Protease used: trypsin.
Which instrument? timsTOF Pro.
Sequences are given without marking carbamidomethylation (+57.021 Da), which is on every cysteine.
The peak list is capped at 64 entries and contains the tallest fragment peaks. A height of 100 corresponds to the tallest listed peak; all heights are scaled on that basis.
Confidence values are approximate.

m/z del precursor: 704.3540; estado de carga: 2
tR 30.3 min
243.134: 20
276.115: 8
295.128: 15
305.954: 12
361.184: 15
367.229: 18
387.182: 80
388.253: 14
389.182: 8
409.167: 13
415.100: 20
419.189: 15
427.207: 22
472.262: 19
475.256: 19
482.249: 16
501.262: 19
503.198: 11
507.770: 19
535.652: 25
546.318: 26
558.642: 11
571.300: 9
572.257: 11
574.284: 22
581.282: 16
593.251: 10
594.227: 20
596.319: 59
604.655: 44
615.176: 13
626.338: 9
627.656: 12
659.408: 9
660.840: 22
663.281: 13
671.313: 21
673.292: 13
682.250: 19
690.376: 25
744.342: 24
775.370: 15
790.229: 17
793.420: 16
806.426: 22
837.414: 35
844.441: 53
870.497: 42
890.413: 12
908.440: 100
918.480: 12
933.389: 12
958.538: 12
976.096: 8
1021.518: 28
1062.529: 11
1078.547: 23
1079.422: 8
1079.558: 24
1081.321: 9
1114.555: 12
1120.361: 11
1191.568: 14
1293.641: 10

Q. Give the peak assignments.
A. y4 (388.253) | y6 (546.318) | y8 (690.376) | y9 (837.414) | y10 (908.440) | y11 (1021.518) | y12 (1078.547) | y13^2 (596.319) | y14^2 (660.840) | b4 (387.182) | b6 (571.300) | b8 (775.370) | y10-CH4SO (844.441) | b5-H2O (482.249) | int. GIAM[+15.9949] (389.182) | y12 13C (1079.558)

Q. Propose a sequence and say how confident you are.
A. SEIGIAM[+15.9949]GSGTAVAK
Confidence in the match: 99%

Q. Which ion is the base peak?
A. The m/z 908.440 peak is y10, meaning the last 10 residues (AMGSGTAVAK), charge 1+.

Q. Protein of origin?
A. Calcium-transporting ATPase (ATP2A2, A0AAA9T933), residues 713 to 727 (not unique: other genes encoding it, 1).

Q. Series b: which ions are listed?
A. b4, b6 and b8.

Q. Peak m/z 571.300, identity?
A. m/z 571.300: b6, the first 6 residues (SEIGIA), charge 1+.